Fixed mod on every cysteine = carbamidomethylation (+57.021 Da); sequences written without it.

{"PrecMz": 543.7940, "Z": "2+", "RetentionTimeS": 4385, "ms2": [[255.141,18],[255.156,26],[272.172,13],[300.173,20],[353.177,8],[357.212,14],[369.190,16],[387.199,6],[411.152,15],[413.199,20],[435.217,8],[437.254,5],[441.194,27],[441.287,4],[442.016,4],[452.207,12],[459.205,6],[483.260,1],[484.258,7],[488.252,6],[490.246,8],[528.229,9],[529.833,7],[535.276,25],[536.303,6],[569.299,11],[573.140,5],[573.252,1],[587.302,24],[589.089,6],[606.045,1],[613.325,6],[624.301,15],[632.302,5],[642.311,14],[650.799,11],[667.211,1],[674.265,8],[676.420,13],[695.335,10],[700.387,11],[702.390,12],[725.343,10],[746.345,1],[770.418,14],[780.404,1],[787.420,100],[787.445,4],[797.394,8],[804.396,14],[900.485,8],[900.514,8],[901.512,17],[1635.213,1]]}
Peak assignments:
  490.246 y4
  587.302 y5 +P
  700.387 y6 +L
  787.420 y7 +S
  900.514 y8 +L
  300.173 b2 +WL
  387.199 b3 +S
  357.212 y3-H2O
  569.299 y5-H2O
  369.190 b3-H2O
  272.172 a2
  535.276 prec-NH3^2
First choice: WLSLPDEVK
Posterior probability: 99%
Precursor mass error: -2.1 ppm; Share of listed intensity explained: 41%; Bonds covered: 5 of 8; Source protein: ABC1 family protein C21C3.03, mitochondrial (SPBC21C3.03, Q9P7M0); Species: Schizosaccharomyces pombe; Precursor neutral mass: 1085.573 Da; Order taken from the database: D6-K9

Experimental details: The biological material was derived from Schizosaccharomyces pombe 927. Sample details: material: mitochondria; extract: anti-cMyc immunoprecipitate. The digest was prepared with trypsin. Instrument of acquisition: timsTOF Pro.